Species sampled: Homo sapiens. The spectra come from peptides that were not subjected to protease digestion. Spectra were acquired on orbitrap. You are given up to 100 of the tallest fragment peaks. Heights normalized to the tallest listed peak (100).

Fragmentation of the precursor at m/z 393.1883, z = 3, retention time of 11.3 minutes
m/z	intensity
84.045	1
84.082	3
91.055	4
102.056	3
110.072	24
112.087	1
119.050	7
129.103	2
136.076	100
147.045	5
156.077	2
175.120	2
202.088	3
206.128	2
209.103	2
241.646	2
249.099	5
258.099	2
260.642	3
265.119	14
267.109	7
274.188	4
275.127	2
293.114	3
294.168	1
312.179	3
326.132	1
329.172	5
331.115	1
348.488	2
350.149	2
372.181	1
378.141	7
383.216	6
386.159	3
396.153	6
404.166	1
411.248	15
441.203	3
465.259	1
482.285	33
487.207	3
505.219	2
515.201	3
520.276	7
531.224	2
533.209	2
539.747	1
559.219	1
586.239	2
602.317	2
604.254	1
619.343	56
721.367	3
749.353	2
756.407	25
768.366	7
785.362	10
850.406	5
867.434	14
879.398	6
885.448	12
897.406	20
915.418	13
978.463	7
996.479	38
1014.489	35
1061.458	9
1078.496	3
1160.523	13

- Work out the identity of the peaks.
  y2 = 274.188, y3 = 411.248, y3++ = 206.128, y4 = 482.285, y4++ = 241.646, y5 = 619.343, y6 = 756.407, y7 = 885.448, y8 = 1014.489, b2 = 293.114, b4 = 559.219, y4-NH3 = 465.259, y5-NH3 = 602.317, y7-H2O = 867.434, y8-H2O = 996.479, a2 = 265.119, a4 = 531.224, int HA = 209.103, int EH-H2O = 249.099, int EH = 267.109, int HH = 275.127, int HR = 294.168, int EEH-H2O = 378.141, int EHH-H2O = 386.159, int EEH = 396.153, int EHH = 404.166, int EEHH = 533.209, E-H2O immonium = 84.045, E immonium = 102.056, H immonium = 110.072, R-NH3 immonium = 112.087, Y immonium = 136.076

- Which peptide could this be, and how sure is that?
  1. YEEHHAHRV (confidence 99%)

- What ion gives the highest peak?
  The peak at m/z 136.076 comes from Y immonium, that is, the immonium ion of tyrosine.

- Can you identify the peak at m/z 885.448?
  The ion y7 accounts for m/z 885.448: the last 7 residues (EHHAHRV), charge 1+.

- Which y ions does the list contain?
  y2, y3, y4, y5, y6, y7 and y8.

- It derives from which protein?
  Xaa-Arg dipeptidase (PM20D2, Q8IYS1), residues 53 to 61.